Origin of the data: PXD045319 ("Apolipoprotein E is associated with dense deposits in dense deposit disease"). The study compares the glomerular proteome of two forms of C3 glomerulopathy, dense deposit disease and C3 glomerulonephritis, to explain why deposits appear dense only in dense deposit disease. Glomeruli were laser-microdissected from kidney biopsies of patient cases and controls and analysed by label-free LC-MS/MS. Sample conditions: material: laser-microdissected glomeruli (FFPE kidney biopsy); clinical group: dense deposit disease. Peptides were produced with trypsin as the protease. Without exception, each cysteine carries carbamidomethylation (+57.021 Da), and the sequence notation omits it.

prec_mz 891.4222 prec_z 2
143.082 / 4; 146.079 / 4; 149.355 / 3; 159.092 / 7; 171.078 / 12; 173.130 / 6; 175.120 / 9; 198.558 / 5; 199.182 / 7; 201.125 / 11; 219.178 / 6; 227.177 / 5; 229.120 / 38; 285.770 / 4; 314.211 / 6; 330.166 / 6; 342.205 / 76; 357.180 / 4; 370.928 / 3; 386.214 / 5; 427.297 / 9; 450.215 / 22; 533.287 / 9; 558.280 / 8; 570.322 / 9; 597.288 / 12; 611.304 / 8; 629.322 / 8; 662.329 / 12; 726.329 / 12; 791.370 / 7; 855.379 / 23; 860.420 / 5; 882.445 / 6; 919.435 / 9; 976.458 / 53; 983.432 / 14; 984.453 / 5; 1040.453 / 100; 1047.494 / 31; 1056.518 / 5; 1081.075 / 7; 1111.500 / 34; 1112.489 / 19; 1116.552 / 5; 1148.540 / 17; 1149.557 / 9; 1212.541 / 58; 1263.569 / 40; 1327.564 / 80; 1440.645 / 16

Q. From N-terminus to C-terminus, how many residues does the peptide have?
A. Residue count: 16.

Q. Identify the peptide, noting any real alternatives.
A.
* LDILDTAGQEEFGAM[Oxidation]R (99%)

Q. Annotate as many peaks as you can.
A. 175.120 y1+; 450.215 y4+; 597.288 y5+; 726.329 y6+; 855.379 y7+; 983.432 y8+; 1040.453 y9+; 1111.500 y10+; 1212.541 y11+; 1327.564 y12+; 1440.645 y13+; 229.120 b2+; 342.205 b3+; 570.322 b5+; 1056.518 b10+; 386.214 y4-CH4SO+; 533.287 y5-CH4SO+; 662.329 y6-CH4SO+; 791.370 y7-CH4SO+; 919.435 y8-CH4SO+; 976.458 y9-CH4SO+; 1047.494 y10-CH4SO+; 1148.540 y11-CH4SO+; 1263.569 y12-CH4SO+; 201.125 a2+; 314.211 a3+; 199.182 int. IL-CO; 227.177 int. IL; 330.166 int. LDT

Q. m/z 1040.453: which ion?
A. Ion y9+ is the peak at m/z 1040.453: the last 9 residues (GQEEFGAMR), charge 1+.

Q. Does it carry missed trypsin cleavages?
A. No.

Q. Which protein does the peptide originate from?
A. Ras-related protein R-Ras2 (RRAS2, P62070), residues 64 to 79 (shared; other genes: 1).